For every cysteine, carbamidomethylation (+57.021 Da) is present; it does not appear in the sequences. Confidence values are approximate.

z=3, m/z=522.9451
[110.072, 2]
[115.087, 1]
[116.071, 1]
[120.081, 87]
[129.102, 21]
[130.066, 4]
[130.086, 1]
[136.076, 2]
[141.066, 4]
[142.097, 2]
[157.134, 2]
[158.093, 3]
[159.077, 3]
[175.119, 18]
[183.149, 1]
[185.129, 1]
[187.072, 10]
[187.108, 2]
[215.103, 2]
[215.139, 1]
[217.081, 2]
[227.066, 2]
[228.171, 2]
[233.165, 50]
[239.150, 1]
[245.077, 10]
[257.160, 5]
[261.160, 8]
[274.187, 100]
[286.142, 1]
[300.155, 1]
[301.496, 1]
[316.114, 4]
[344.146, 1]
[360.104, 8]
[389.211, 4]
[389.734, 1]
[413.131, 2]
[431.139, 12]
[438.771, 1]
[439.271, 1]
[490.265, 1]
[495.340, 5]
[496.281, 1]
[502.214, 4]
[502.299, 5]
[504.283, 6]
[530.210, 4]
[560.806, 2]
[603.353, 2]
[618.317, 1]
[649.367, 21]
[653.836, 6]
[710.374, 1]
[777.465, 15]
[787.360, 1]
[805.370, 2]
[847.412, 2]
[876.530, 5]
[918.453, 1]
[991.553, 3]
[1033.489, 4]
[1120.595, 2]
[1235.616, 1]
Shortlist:
- FIADEDVKFIDVR (99%)
Modified residues: none; Bond coverage: 12 of 12; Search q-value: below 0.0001; Species: Streptomyces peucetius; Measured neutral mass: 1565.813 Da; Residues the ladder does not order: none
Explained peaks: 120.08 (imm(F)), 157.13 (IA-CO internal), 158.09 (y1-NH3), 159.08 (AD-CO internal), 175.12 (y1), 185.13 (IA internal), 187.07 (AD internal), 187.11 (DV-CO internal), 215.10 (DV internal), 217.08 (DE-CO internal), 227.07 (DE-H2O internal), 228.17 (VK internal), 233.17 (a2), 245.08 (DE internal), 257.16 (y2-NH3), 261.16 (b2), 274.19 (y2), 300.16 (IAD internal), 316.11 (ADE internal), 344.15 (EDV internal), 360.10 (DED internal), 389.21 (y3), 431.14 (ADED internal), 438.77 (y7 2+), 439.27 (y7 2+ iso1), 490.27 (DVKF internal), 496.28 (y8 2+), 502.30 (y4), 504.28 (KFID internal), 560.81 (y9 2+), 618.32 (y10 2+), 649.37 (y5), 653.84 (y11 2+), 710.37 (y12 2+), 777.47 (y6), 876.53 (y7), 918.45 (b8), 991.55 (y8), 1120.60 (y9), 1235.62 (y10)

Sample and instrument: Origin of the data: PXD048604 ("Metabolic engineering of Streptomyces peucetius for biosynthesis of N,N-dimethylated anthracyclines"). This one is from Streptomyces peucetius subsp. caesius. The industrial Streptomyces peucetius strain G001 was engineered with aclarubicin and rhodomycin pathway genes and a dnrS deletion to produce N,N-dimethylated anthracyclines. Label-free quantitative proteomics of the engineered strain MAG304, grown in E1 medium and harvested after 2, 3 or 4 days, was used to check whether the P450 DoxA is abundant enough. Protein digestion was performed with trypsin. The measurements used Q Exactive HF as the mass spectrometer and HCD for fragmentation.